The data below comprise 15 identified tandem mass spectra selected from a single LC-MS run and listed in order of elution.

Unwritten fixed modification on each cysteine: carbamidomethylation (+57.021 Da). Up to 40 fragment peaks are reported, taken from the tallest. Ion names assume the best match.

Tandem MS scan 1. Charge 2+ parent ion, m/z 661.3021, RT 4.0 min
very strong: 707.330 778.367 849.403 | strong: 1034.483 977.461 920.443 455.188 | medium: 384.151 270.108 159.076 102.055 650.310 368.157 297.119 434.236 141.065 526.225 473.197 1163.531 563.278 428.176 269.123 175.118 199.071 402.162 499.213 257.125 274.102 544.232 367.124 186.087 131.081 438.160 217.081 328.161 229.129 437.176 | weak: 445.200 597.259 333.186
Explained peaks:
y7+: 707.330
y8+: 778.367
y9+: 849.403
y12+: 1034.483
y11+: 977.461
y10+: 920.443
b6-H2O+: 455.188
b5-H2O+: 384.151
b3-H2O+: 270.108
b2+: 159.076
E immonium: 102.055
y6+: 650.310
y4+: 434.236
b2-H2O+: 141.065
b7-H2O+: 526.225
b6+: 473.197
y13+: 1163.531
y5+: 563.278
y1+: 175.118
int(SE-H2O): 199.071
b5+: 402.162
int(GGAA): 257.125
int(SEG): 274.102
b7+: 544.232
int(GGA): 186.087
a2+: 131.081
int(SE): 217.081
y2-NH3+: 229.129
a6+: 445.200
b8-H2O+: 597.259
y3+: 333.186
Assignment: ASEGGAAAGSETSAR 99%
Bond coverage: 12 of 14

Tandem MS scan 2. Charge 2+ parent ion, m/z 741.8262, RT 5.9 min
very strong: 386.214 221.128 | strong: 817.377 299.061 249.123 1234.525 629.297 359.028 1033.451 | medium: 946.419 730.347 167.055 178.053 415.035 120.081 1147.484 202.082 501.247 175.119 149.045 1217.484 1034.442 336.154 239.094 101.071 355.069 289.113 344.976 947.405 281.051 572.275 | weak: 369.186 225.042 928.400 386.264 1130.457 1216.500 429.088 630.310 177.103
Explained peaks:
y3+: 386.214
a2+: 221.128
y8+: 817.377
b2+: 249.123
y12+: 1234.525
y6+: 629.297
y10+: 1033.451
y9+: 946.419
y7+: 730.347
F immonium: 120.081
y11+: 1147.484
int(SN): 202.082
y1+: 175.119
b3+: 336.154
int(SNS): 289.113
y5+: 572.275
y3-NH3+: 369.186
y9-H2O+: 928.400
y11-NH3+: 1130.457
Assignment: TFSNSESTGADPNR 99%
Bond coverage: 10 of 13

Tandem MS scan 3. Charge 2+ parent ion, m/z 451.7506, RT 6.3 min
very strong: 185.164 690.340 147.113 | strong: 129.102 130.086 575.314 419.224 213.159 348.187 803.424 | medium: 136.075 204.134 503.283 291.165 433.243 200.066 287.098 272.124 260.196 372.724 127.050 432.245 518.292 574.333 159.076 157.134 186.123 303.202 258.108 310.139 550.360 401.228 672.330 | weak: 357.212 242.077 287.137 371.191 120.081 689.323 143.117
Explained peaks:
a2+: 185.164
y8+: 690.340
y1+: 147.113
y1-H2O+: 129.102
y1-NH3+: 130.086
y7+: 575.314
y5+: 419.224
b2+: 213.159
y4+: 348.187
y9+: 803.424
y2+: 204.134
y3+: 291.165
int(DGV): 272.124
y6+: 518.292
y2-H2O+: 186.123
y8-H2O+: 672.330
Assignment: VLDGVAGSGK 99%
Bond coverage: 9 of 9

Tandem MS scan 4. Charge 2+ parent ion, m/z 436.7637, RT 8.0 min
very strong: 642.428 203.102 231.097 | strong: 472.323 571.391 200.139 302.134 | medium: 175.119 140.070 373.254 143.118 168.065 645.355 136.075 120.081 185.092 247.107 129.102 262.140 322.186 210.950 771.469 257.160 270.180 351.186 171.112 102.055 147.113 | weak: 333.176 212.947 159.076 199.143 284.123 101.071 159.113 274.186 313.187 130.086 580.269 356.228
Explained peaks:
y6+: 642.428
a2+: 203.102
b2+: 231.097
y4+: 472.323
y5+: 571.391
b3+: 302.134
y1+: 175.119
y3+: 373.254
int(AV-CO): 143.118
y7+: 771.469
y2-NH3+: 257.160
int(AVV): 270.180
int(AV): 171.112
E immonium: 102.055
int(VV): 199.143
b3-H2O+: 284.123
y2+: 274.186
y3-NH3+: 356.228
Assignment: TEAVVVVR 99%
Bond coverage: 7 of 7

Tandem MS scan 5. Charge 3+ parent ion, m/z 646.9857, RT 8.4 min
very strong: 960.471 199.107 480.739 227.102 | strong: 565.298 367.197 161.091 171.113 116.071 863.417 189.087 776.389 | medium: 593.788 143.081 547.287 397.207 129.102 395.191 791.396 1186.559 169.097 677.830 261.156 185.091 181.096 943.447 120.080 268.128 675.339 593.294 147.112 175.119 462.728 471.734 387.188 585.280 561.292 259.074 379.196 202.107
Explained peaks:
y9+: 960.471
int(TP): 199.107
y9++: 480.739
int(PE): 227.102
int(PTPTPA): 565.298
int(PTPA): 367.197
a2+: 161.091
int(TP-CO): 171.113
y8+: 863.417
b2+: 189.087
y7+: 776.389
y11++: 593.788
int(TPTP): 397.207
y1-H2O+: 129.102
int(PAPE): 395.191
y11+: 1186.559
int(PA): 169.097
y13++: 677.830
y2+: 261.156
int(PS): 185.091
int(TP-H2O): 181.096
y9-NH3+: 943.447
b3-H2O+: 268.128
y6+: 675.339
int(PTPAPE): 593.294
y1+: 147.112
y9-H2O++: 471.734
b4+: 387.188
b6+: 585.280
y5+: 561.292
Assignment: STPTPTPAPEPSTNSNVNK 99%
Bond coverage: 11 of 18

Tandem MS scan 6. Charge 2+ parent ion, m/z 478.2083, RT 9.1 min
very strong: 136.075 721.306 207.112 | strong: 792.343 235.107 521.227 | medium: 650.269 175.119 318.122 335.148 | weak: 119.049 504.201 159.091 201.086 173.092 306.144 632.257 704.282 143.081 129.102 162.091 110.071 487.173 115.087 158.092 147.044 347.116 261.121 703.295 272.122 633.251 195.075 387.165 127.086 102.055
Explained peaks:
Y immonium: 136.075
y5+: 721.306
a2+: 207.112
y6+: 792.343
b2+: 235.107
y3+: 521.227
y4+: 650.269
y1+: 175.119
y2-NH3+: 318.122
y2+: 335.148
y3-NH3+: 504.201
W immonium: 159.091
int(AE): 201.086
int(AE-CO): 173.092
b3+: 306.144
y4-H2O+: 632.257
y5-NH3+: 704.282
int(AA): 143.081
int(AA-CO): 115.087
y1-NH3+: 158.092
int(WC): 347.116
y5-H2O+: 703.295
int(AAE): 272.122
int(AEW): 387.165
E immonium: 102.055
Assignment: YAAEWCR 99%
Bond coverage: 6 of 6

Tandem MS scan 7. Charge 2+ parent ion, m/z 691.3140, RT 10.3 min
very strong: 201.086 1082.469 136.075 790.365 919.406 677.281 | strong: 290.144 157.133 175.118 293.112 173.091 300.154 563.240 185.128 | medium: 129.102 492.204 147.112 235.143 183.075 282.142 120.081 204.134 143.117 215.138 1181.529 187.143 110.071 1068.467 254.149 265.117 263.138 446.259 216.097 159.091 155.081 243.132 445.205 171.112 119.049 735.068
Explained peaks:
b2+: 201.086
y9+: 1082.469
Y immonium: 136.075
y7+: 790.365
y8+: 919.406
y6+: 677.281
y2+: 290.144
y1+: 175.118
int(YE): 293.112
a2+: 173.091
b3+: 300.154
y5+: 563.240
y4+: 492.204
int(VY-CO): 235.143
b2-H2O+: 183.075
b3-H2O+: 282.142
int(AV-CO): 143.117
int(EL-CO): 215.138
y10+: 1181.529
int(YE-CO): 265.117
int(VY): 263.138
int(EL): 243.132
b4-H2O+: 445.205
int(AV): 171.112
Assignment: EAVYELNASDDR 99%
Bond coverage: 9 of 11

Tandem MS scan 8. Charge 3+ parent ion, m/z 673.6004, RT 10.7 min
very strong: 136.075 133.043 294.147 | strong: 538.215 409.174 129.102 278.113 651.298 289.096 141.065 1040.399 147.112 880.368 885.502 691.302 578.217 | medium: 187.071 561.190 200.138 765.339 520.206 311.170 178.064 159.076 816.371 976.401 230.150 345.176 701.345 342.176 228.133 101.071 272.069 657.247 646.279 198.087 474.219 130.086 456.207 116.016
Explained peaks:
Y immonium: 136.075
C(cam) immonium: 133.043
y2+: 294.147
y4+: 538.215
y3+: 409.174
y1-H2O+: 129.102
int(YN): 278.113
y5+: 651.298
int(CQ): 289.096
y8+: 1040.399
y1+: 147.112
y7+: 880.368
b6+: 691.302
b5+: 578.217
b2+: 187.071
b5-NH3+: 561.190
int(NL-CO): 200.138
y6+: 765.339
y4-H2O+: 520.206
a2+: 159.076
y7-CH4SO+: 816.371
y8-CH4SO+: 976.401
y2-CH4SO+: 230.150
y3-CH4SO+: 345.176
y6-CH4SO+: 701.345
int(NNL): 342.176
int(NL): 228.133
Q immonium: 101.071
y4-CH4SO+: 474.219
y1-NH3+: 130.086
Assignment: ADYNNLCQCDNLEDM[Oxidation]K 99%
Bond coverage: 11 of 15

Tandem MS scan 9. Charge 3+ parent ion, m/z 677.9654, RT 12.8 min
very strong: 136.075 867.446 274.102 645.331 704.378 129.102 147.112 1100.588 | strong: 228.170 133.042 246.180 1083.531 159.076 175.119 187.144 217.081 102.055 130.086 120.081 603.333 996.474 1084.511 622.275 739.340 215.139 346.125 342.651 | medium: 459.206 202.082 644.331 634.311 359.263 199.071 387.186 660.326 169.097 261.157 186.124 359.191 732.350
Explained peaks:
Y immonium: 136.075
y7+: 867.446
b3+: 274.102
y6+: 704.378
y1-H2O+: 129.102
y1+: 147.112
y2-H2O+: 228.170
C(cam) immonium: 133.042
y2+: 246.180
b2+: 159.076
int(SE): 217.081
E immonium: 102.055
y1-NH3+: 130.086
y5+: 603.333
y8+: 996.474
y10++: 622.275
int(TDE): 346.125
int(TDEL): 459.206
int(NS): 202.082
y3+: 359.263
int(SE-H2O): 199.071
b4+: 387.186
a4+: 359.191
Assignment: TGDLGGNSSCSEYTDELVK 99%
Bond coverage: 11 of 18

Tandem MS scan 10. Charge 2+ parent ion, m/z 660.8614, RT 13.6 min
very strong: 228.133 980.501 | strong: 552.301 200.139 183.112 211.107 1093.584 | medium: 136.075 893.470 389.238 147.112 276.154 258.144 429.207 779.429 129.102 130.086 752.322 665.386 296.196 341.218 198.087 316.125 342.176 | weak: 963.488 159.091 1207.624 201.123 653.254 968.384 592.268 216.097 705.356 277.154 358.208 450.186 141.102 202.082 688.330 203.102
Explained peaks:
b2+: 228.133
y8+: 980.501
y4+: 552.301
a2+: 200.139
int(IS-H2O): 183.112
b2-NH3+: 211.107
y9+: 1093.584
Y immonium: 136.075
y7+: 893.470
y3+: 389.238
y1+: 147.112
y2+: 276.154
y2-H2O+: 258.144
int(NISN): 429.207
y6+: 779.429
y1-H2O+: 129.102
y1-NH3+: 130.086
y5+: 665.386
b3+: 341.218
int(SNN): 316.125
int(NNI): 342.176
y10+: 1207.624
int(IS): 201.123
int(IY): 277.154
int(SN): 202.082
Assignment: LNISNNIYLEK 99%
Bond coverage: 10 of 10

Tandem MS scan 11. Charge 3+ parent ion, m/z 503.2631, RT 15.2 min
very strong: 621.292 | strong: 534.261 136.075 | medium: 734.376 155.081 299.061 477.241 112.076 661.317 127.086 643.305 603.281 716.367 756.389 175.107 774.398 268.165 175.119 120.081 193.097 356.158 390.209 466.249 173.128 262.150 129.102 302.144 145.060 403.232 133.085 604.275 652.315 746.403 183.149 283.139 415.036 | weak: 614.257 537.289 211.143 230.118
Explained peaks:
y6+: 621.292
y5+: 534.261
Y immonium: 136.075
y7+: 734.376
b2+: 155.081
y4+: 477.241
b6+: 661.317
a2+: 127.086
b6-H2O+: 643.305
y6-H2O+: 603.281
y7-H2O+: 716.367
b7-H2O+: 756.389
b7+: 774.398
b3+: 268.165
y1+: 175.119
y3+: 390.209
y2+: 262.150
y6-H2O++: 302.144
int(SG): 145.060
a7+: 746.403
int(PL-CO): 183.149
int(PL): 211.143
y4-H2O++: 230.118
Assignment: GPLYTEILSGSQSR 99%
Bond coverage: 10 of 13

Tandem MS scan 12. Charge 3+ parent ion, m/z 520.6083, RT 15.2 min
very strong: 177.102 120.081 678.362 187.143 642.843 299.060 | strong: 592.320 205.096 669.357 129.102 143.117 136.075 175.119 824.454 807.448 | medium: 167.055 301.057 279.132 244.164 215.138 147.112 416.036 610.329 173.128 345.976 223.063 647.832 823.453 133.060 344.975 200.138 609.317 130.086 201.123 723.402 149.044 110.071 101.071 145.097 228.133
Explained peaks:
a2+: 177.102
F immonium: 120.081
y11++: 678.362
y10++: 642.843
y9++: 592.320
b2+: 205.096
y11-H2O++: 669.357
Y immonium: 136.075
y1+: 175.119
y6+: 807.448
Q immonium: 101.071
Assignment: GFATGYRPQFFIR 90%
Bond coverage: 5 of 12

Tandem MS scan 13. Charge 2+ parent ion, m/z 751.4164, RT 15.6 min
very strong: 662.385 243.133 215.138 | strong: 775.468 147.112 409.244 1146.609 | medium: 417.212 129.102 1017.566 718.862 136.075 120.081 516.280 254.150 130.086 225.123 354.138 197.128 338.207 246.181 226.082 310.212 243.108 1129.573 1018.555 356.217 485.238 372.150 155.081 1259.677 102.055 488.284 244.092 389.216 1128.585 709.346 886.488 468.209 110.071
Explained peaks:
y6+: 662.385
b2+: 243.133
a2+: 215.138
y7+: 775.468
y1+: 147.112
y3+: 409.244
y10+: 1146.609
int(PGVY): 417.212
y1-H2O+: 129.102
y9+: 1017.566
Y immonium: 136.075
int(PGVYV): 516.280
int(PGV): 254.150
y1-NH3+: 130.086
b2-H2O+: 225.123
int(ENQ-H2O): 354.138
b3-H2O+: 338.207
y2+: 246.181
int(EN-H2O): 226.082
int(NQ): 243.108
y10-NH3+: 1129.573
b3+: 356.217
int(ENQ): 372.150
int(PG): 155.081
a1+: 102.055
int(EN): 244.092
b6-H2O+: 709.346
Assignment: ELIENQLPGVYVK 99%
Bond coverage: 8 of 12

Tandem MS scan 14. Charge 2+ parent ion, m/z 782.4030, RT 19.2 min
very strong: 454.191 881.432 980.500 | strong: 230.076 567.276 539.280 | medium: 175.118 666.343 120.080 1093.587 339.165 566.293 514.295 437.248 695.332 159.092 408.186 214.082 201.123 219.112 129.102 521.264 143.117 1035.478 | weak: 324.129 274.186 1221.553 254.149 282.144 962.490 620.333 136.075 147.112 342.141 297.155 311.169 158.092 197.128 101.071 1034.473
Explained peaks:
b5-NH3+: 454.191
y7+: 881.432
y8+: 980.500
int(GGD): 230.076
b6-NH3+: 567.276
y1+: 175.118
b7-NH3+: 666.343
y9+: 1093.587
b4-NH3+: 339.165
y4+: 566.293
y3+: 437.248
y5+: 695.332
y2+: 274.186
b3-NH3+: 282.144
y8-H2O+: 962.490
Y immonium: 136.075
y1-NH3+: 158.092
a1+: 101.071
Assignment: QLGGDIVVSEEYVR 99%
Bond coverage: 8 of 13

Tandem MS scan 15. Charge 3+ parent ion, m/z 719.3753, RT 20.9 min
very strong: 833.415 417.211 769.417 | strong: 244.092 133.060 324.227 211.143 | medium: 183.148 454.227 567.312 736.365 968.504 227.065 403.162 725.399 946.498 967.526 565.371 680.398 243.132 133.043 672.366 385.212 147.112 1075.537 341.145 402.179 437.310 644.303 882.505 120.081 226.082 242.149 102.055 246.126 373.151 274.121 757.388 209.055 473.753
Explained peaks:
y8+: 833.415
y8++: 417.211
y8-CH4SO+: 769.417
b2+: 244.092
int(PII): 324.227
int(PI): 211.143
int(PI-CO): 183.148
b4+: 454.227
b5+: 567.312
y7+: 736.365
b2-NH3+: 227.065
int(CLE): 403.162
int(PIILQC): 725.399
y9+: 946.498
int(PIILQ): 565.371
b6+: 680.398
int(LE): 243.132
C(cam) immonium: 133.043
y7-CH4SO+: 672.366
y8-CH4SO++: 385.212
y1+: 147.112
y10+: 1075.537
b3+: 341.145
int(LQC): 402.179
int(PIIL): 437.310
y9-CH4SO+: 882.505
b2-H2O+: 226.082
int(LQ): 242.149
E immonium: 102.055
int(CL-CO): 246.126
int(PGAM[Oxidation]): 373.151
int(CL): 274.121
y9++: 473.753
Assignment: DQPIILQCLELPGAM[Oxidation]NSLK 99%
Bond coverage: 10 of 18

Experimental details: The study covers Dictyostelium discoideum and Salmonella enterica subsp. enterica serovar Typhimurium str. 14028S. The study asks how the Salmonella Typhimurium effectors SopB and SifA remodel the Salmonella-containing vacuole in the amoeba Dictyostelium discoideum. Fractions enriched in the vacuoles were isolated from amoebae infected with wild-type, sopB or sifA bacteria and analysed by gel-fractionated shotgun proteomics. Conditions of this sample: fraction: gel slice 7. The peptides come from proteins digested with trypsin. MS instrument: Q Exactive | fragmentation: HCD.